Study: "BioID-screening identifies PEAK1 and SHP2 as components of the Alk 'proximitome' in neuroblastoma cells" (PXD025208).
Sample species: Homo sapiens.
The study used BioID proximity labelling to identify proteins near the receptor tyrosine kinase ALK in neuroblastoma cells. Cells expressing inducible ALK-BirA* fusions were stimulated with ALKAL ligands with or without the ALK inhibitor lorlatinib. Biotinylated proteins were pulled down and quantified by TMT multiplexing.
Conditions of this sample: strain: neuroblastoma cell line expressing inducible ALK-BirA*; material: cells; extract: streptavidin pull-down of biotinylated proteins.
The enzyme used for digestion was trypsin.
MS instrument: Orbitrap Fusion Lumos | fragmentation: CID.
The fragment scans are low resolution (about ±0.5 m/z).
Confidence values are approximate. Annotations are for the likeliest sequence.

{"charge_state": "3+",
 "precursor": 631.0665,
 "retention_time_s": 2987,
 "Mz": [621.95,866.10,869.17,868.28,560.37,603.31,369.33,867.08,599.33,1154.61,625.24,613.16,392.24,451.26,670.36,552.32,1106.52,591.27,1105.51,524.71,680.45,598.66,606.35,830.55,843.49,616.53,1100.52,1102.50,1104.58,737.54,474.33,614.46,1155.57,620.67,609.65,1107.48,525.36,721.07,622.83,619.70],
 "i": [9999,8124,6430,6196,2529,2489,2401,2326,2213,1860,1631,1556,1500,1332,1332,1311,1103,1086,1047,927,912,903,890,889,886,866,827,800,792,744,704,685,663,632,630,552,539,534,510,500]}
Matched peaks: 451.26 -> y1 +K[TMTpro], 552.32 -> y2 +T, 680.45 -> y3 +Q, 843.49 -> y4 +Y, 1154.61 -> y7 +PLT, 737.54 -> b1 +[TMTpro]-K[TMTpro], 369.33 -> b1(2+), 474.33 -> b3(2+) +PL, 524.71 -> b4(2+) +T, 606.35 -> b5(2+) +Y, 670.36 -> b6(2+) +Q, 721.07 -> b7(2+) +T, 625.24 -> precursor-18(3+), 1155.57 -> y7 M+1
Possible identities: {"[TMTpro]-K[TMTpro]PLTYQTK[TMTpro]": "secure"}
Chemical formula: C69[13C]21H150N14[15N]6O22 | Intensity explained: 22% | Bond coverage: 6 of 7 | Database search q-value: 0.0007 | Protein: Chromosome transmission fidelity protein 18 homolog (CHTF18, Q8WVB6) | Protein positions: 834-841 | Taxon: Homo sapiens | Measured neutral mass: 1890.178 Da